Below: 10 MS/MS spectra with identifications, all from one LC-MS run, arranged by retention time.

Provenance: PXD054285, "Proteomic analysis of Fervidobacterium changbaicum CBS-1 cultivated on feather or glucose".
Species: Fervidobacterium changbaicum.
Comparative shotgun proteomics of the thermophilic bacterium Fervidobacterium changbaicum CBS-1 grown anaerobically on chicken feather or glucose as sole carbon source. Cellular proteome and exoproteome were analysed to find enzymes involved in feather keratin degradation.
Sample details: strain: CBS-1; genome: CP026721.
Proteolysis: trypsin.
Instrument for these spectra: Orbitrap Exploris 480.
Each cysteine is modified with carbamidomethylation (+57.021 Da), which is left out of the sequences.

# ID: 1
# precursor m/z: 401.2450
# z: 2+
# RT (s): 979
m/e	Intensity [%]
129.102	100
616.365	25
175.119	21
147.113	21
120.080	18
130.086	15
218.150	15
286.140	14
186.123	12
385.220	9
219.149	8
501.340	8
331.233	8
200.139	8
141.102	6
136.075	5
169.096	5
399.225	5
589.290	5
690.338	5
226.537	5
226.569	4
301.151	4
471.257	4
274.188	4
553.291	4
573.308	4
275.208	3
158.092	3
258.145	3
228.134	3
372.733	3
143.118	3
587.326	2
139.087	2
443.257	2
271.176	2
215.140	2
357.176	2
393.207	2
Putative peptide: GKDGILAK
P(correct): 0.99
Modified residues: none
Protein: ABC transporter substrate-binding protein (CBS1_02595, A0ABX5QQR4)
Precursor neutral mass: 800.475 Da
Residues whose order the peaks leave open: G4-I5
Matched peaks:
* 129.10 = y1-H2O
* 616.37 = y6
* 147.11 = y1
* 130.09 = y1-NH3
* 218.15 = y2
* 286.14 = internal-DGI
* 186.12 = b2
* 501.34 = y5
* 331.23 = y3
* 200.14 = y2-H2O
* 169.10 = b2-NH3
* 399.23 = internal-DGIL
* 301.15 = b3
* 471.26 = b5
* 372.73 = y7++
* 443.26 = a5

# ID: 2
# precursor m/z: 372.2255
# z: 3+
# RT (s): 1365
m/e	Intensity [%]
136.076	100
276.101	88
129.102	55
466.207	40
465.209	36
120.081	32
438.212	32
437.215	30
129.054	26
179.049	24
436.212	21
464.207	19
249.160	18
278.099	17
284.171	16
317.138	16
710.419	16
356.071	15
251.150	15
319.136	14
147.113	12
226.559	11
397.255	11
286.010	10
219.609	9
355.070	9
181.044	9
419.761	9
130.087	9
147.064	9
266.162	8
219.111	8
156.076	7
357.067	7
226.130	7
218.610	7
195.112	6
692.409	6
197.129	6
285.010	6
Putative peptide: YIKEALLHK
P(correct): 0.99
Modified residues: none
Protein: 2-oxoacid:ferredoxin oxidoreductase subunit beta (CBS1_03135, A0ABX5QQT6)
Precursor neutral mass: 1113.655 Da
Residues whose order the peaks leave open: Y1-I2, E4-L6
Matched peaks:
* 136.08 = imm(Y)
* 129.10 = y1-H2O
* 249.16 = a2
* 284.17 = y2
* 710.42 = y6
* 147.11 = y1
* 397.26 = y3
* 419.76 = y7++
* 130.09 = y1-NH3
* 266.16 = y2-H2O
* 692.41 = y6-H2O

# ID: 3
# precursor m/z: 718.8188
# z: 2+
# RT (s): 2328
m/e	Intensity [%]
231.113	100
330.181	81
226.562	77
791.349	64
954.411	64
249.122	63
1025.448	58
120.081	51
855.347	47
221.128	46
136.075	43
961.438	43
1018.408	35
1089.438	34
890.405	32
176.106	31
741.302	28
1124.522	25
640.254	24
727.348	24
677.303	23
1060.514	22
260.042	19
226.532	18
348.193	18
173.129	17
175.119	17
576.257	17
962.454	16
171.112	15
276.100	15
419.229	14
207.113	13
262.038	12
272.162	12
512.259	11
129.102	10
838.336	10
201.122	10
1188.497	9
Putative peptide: FTVAYNTGNM(ox)M(ox)R
P(correct): 0.99
Modified residues: oxidation on M10 and oxidation on M11
Protein: ABC transporter substrate-binding protein (CBS1_07630, A0ABX5QSV9)
Precursor neutral mass: 1435.623 Da
Residues whose order the peaks leave open: F1-T2, G8-M11
Matched peaks:
* 231.11 = b2-H2O
* 330.18 = b3-H2O
* 791.35 = y7-CH4SO
* 954.41 = y8-CH4SO
* 249.12 = b2
* 1025.45 = y9-CH4SO
* 120.08 = imm(F)
* 855.35 = y7
* 221.13 = a2
* 136.08 = imm(Y)
* 1018.41 = y8
* 1089.44 = y9
* 741.30 = y6
* 1124.52 = y10-CH4SO
* 640.25 = y5
* 677.30 = y6-CH4SO
* 348.19 = b3
* 173.13 = internal-TV-CO
* 175.12 = y1
* 576.26 = y5-CH4SO
* 171.11 = internal-VA
* 419.23 = b4
* 272.16 = internal-TVA
* 201.12 = internal-TV
* 1188.50 = y10

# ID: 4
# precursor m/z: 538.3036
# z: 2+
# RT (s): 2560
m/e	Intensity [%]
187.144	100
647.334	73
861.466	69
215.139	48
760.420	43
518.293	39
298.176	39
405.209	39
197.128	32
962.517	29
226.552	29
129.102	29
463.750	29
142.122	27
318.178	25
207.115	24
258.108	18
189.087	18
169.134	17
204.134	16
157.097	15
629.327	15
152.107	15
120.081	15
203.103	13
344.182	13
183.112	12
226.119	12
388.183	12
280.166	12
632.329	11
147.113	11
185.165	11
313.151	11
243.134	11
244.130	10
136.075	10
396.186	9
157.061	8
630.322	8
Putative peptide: LTTLELSNGK
P(correct): 0.99
Modified residues: none
Protein: 4Fe-4S dicluster domain-containing protein (CBS1_01710, A0ABX5QQC3)
Precursor neutral mass: 1074.593 Da
Residues whose order the peaks leave open: none
Matched peaks:
* 187.14 = a2
* 647.33 = y6
* 861.47 = y8
* 215.14 = b2
* 760.42 = y7
* 518.29 = y5
* 298.18 = b3-H2O
* 405.21 = y4
* 197.13 = b2-H2O
* 962.52 = y9
* 129.10 = y1-H2O
* 318.18 = y3
* 204.13 = y2
* 629.33 = y6-H2O
* 203.10 = internal-TT
* 344.18 = internal-TLE
* 388.18 = y4-NH3
* 147.11 = y1
* 243.13 = internal-LE

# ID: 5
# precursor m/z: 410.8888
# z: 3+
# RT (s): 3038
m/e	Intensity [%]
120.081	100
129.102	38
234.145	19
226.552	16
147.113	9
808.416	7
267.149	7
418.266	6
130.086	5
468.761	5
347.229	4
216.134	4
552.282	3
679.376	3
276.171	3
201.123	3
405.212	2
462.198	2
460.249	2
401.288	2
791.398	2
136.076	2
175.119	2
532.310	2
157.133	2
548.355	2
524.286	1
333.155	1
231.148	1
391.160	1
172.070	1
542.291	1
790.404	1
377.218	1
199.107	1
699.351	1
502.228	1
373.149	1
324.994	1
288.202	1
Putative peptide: FFKEFNAISK
P(correct): 0.99
Modified residues: none
Protein: asparagine synthase (glutamine-hydrolyzing) (asnB, A0ABX5QTU8)
Precursor neutral mass: 1229.645 Da
Residues whose order the peaks leave open: none
Matched peaks:
* 120.08 = imm(F)
* 129.10 = y1-H2O
* 234.15 = y2
* 147.11 = y1
* 808.42 = y7
* 267.15 = a2
* 418.27 = y4
* 130.09 = y1-NH3
* 468.76 = y8++
* 347.23 = y3
* 216.13 = y2-H2O
* 552.28 = b4
* 679.38 = y6
* 276.17 = internal-FK
* 201.12 = y4-NH3++
* 405.21 = precursor-NH3+++
* 462.20 = internal-EFNA
* 460.25 = y8-NH3++
* 791.40 = y7-NH3
* 532.31 = y5
* 524.29 = a4
* 333.16 = internal-FNA
* 391.16 = internal-EFN
* 542.29 = y9++
* 790.40 = y7-H2O
* 699.35 = b5
* 373.15 = internal-EFN-H2O

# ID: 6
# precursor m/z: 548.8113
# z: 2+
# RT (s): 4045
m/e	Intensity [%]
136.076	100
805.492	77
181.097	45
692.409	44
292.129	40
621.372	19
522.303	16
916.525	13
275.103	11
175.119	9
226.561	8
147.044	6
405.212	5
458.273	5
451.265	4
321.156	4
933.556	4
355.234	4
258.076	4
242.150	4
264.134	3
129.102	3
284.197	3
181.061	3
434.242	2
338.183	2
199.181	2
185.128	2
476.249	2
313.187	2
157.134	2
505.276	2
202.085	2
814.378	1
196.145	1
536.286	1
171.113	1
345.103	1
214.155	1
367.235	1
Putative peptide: YQLAVALYR
P(correct): 0.99
Modified residues: none
Protein: SLH domain-containing protein (CBS1_03115, A0ABX5QR65)
Precursor neutral mass: 1095.608 Da
Residues whose order the peaks leave open: none
Matched peaks:
* 136.08 = imm(Y)
* 805.49 = y7
* 692.41 = y6
* 292.13 = b2
* 621.37 = y5
* 522.30 = y4
* 916.53 = y8-NH3
* 275.10 = b2-NH3
* 175.12 = y1
* 405.21 = b3
* 451.27 = y3
* 321.16 = y2-NH3
* 933.56 = y8
* 355.23 = internal-LAVA
* 242.15 = internal-QL
* 264.13 = a2
* 284.20 = internal-LAV
* 434.24 = y3-NH3
* 338.18 = y2
* 185.13 = internal-LA
* 476.25 = b4
* 313.19 = internal-QLA
* 157.13 = internal-LA-CO
* 505.28 = y4-NH3
* 171.11 = internal-AV
* 214.16 = internal-QL-CO

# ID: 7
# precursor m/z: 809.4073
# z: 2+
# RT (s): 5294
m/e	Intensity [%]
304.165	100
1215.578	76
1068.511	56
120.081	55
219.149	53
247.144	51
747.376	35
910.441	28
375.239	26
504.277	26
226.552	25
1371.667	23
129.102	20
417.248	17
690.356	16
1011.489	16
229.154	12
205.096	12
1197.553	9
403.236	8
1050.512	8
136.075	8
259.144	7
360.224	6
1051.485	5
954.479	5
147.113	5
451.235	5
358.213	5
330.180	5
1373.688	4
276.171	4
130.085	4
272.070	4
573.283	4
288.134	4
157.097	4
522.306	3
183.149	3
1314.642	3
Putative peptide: VFGVFGTYGWSGGGVK
P(correct): 0.99
Modified residues: none
Protein: FprA family A-type flavoprotein (CBS1_09745, A0ABX5QU41)
Precursor neutral mass: 1616.800 Da
Residues whose order the peaks leave open: V1-F2, G13-V15
Matched peaks:
* 304.17 = b3
* 1215.58 = y12
* 1068.51 = y11
* 120.08 = imm(F)
* 219.15 = a2
* 247.14 = b2
* 747.38 = y8
* 910.44 = y9
* 375.24 = a4
* 504.28 = y6
* 1371.67 = y14
* 129.10 = y1-H2O
* 417.25 = y5
* 690.36 = y7
* 1011.49 = y10
* 229.15 = y2-NH3
* 205.10 = internal-FG
* 403.24 = b4
* 136.08 = imm(Y)
* 360.22 = y4
* 1051.49 = y11-NH3
* 147.11 = y1
* 451.24 = internal-FGVF
* 276.17 = a3
* 130.09 = y1-NH3
* 157.10 = internal-GV
* 1314.64 = y13

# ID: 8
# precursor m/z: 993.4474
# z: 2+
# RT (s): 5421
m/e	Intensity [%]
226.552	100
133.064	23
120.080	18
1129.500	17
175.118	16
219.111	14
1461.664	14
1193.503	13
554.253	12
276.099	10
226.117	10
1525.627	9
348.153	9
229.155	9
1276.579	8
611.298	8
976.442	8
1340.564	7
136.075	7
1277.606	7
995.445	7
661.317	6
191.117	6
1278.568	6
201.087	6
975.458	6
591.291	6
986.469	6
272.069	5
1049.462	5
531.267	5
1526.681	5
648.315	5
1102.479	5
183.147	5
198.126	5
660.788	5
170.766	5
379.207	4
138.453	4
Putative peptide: FAELGGAFGSGM(ox)AYTMFGR
P(correct): 0.90
Could also be: FAELGGAFGSGMAYTM(ox)FGR [0.10]
Positional isomers that this scan does not fully resolve.
Modified residues: oxidation on M12
Protein: Protein-export membrane protein SecG (secG, A0AAE5XCF5)
Precursor neutral mass: 1984.880 Da
Residues whose order the peaks leave open: F1-A2, G5-A7, G9-S10, G11-Y14, T15-M16, F17-G18
Matched peaks (first sequence):
* 120.08 = imm(F)
* 1129.50 = y11-CH4SO
* 175.12 = y1
* 219.11 = b2
* 1193.50 = y11
* 276.10 = internal-GM(ox)A
* 1525.63 = y15
* 348.15 = b3
* 611.30 = y5
* 976.44 = b11-H2O
* 1340.56 = y12
* 136.08 = imm(Y)
* 191.12 = a2
* 1049.46 = y9
* 379.21 = y3

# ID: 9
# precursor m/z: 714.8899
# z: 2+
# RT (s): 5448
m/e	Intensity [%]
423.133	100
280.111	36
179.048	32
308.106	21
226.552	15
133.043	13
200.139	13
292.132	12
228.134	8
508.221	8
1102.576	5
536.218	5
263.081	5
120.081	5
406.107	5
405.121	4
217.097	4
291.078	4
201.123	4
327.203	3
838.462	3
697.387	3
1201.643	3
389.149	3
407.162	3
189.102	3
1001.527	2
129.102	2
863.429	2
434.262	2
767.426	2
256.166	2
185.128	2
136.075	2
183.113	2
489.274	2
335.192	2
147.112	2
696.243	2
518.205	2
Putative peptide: NLVTYAYGIVTSK
P(correct): 0.90
Modified residues: none
Protein: DUF4900 domain-containing protein (CBS1_04285, A0ABX5QRK5)
Precursor neutral mass: 1427.765 Da
Residues whose order the peaks leave open: N1-L2, Y7-I9, T11-S12
Matched peaks:
* 200.14 = a2
* 228.13 = b2
* 1102.58 = y10
* 327.20 = b3
* 838.46 = y8
* 1201.64 = y11
* 1001.53 = y9
* 129.10 = y1-H2O
* 434.26 = y4
* 767.43 = y7
* 136.08 = imm(Y)
* 335.19 = y3
* 147.11 = y1

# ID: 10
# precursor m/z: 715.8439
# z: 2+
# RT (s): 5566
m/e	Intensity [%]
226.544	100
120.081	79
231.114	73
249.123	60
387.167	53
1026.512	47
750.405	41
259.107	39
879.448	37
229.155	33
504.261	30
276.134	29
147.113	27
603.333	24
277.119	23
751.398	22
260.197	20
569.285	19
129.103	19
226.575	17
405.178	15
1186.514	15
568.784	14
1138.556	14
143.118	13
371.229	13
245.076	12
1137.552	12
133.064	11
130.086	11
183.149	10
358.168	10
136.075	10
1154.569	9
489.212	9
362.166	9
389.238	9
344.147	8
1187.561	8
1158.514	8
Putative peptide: EFQFEFVDELK
P(correct): 0.99
Modified residues: none
Protein: Uncharacterized protein (CBS1_04195, A0ABX5QRE6)
Precursor neutral mass: 1429.673 Da
Residues whose order the peaks leave open: E1-F2
Matched peaks:
* 120.08 = imm(F)
* 249.12 = a2
* 387.17 = b3-H2O
* 1026.51 = y8
* 750.41 = y6
* 259.11 = b2-H2O
* 879.45 = y7
* 504.26 = y4
* 276.13 = internal-FQ
* 147.11 = y1
* 603.33 = y5
* 277.12 = b2
* 260.20 = y2
* 569.29 = y9-NH3++
* 129.10 = y1-H2O
* 405.18 = b3
* 568.78 = y9-H2O++
* 1138.56 = y9-NH3 isotope
* 371.23 = y3-H2O
* 245.08 = internal-DE
* 1137.55 = y9-NH3
* 130.09 = y1-NH3
* 1154.57 = y9
* 389.24 = y3
* 344.15 = internal-VDE